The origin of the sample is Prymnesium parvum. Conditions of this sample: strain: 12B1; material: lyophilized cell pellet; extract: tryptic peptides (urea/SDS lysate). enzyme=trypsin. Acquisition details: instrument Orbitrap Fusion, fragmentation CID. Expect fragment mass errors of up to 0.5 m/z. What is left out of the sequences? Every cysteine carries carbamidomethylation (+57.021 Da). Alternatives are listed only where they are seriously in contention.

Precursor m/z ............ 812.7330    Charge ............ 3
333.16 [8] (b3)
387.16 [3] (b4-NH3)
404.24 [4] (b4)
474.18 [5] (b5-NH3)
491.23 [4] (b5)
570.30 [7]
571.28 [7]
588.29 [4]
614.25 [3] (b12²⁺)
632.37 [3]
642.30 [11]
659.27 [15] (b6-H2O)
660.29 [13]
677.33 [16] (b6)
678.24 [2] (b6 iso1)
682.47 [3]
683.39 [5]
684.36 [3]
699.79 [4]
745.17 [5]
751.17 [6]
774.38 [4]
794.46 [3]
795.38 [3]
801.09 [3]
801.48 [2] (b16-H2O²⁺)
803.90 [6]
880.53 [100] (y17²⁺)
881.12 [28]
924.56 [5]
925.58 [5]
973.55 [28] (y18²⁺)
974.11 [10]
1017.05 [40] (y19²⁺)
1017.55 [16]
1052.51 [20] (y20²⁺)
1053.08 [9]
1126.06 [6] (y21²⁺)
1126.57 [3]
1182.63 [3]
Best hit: ANFASWPDPVAAATYGYQPGKPK [0.90]
Theoretical neutral mass: 2435.1910 Da; Precursor mass error: -5.7 ppm; Matched intensity: 60%; Cleavages seen: 6 of 22; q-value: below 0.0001; Taxon: Prymnesium parvum; Observed mass: 2435.177 Da; Residues whose order the peaks leave open: A1-N2, P7-A12, A13-K23